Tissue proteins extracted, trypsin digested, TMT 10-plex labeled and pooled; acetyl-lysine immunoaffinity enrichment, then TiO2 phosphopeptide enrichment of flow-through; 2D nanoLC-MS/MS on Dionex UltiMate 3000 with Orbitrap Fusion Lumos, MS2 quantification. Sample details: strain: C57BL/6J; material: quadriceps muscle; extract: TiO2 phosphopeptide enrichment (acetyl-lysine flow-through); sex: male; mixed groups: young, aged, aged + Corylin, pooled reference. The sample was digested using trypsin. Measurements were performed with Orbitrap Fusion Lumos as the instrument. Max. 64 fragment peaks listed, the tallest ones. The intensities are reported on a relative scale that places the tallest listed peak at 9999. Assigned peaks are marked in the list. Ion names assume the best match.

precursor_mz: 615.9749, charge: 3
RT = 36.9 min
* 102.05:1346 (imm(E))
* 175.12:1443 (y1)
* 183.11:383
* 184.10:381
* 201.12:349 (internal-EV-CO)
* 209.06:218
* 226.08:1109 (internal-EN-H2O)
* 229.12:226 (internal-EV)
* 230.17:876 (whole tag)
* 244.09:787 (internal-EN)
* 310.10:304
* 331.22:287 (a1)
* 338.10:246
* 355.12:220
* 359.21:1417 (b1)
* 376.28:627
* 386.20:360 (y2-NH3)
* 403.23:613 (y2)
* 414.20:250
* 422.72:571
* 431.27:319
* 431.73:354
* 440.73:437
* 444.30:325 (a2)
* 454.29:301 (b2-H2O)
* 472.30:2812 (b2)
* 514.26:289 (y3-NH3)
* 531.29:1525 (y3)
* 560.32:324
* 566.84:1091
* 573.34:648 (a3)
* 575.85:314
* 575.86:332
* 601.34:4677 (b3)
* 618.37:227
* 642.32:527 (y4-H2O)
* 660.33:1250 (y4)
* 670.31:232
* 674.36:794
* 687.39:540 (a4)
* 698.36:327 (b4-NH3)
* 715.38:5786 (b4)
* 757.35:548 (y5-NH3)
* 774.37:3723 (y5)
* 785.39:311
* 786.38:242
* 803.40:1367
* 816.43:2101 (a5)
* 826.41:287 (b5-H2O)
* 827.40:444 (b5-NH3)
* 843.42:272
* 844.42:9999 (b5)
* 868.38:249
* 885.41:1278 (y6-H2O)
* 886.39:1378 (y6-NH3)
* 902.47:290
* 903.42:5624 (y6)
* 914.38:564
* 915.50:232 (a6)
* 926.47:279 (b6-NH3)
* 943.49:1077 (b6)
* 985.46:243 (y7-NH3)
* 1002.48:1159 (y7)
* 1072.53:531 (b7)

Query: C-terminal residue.
Residue: arginine (R).

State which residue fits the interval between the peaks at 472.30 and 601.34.
A gap of 129.04 fits glutamate (E), residue mass 129.04.

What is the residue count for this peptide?
It has 12 residues.

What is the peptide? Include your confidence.
(tmt)-ELENEVENEQK(succ)R
Posterior probability: 90%
Also possible: n/a

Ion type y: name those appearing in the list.
y1, y2, y3, y4, y5, y6 and y7.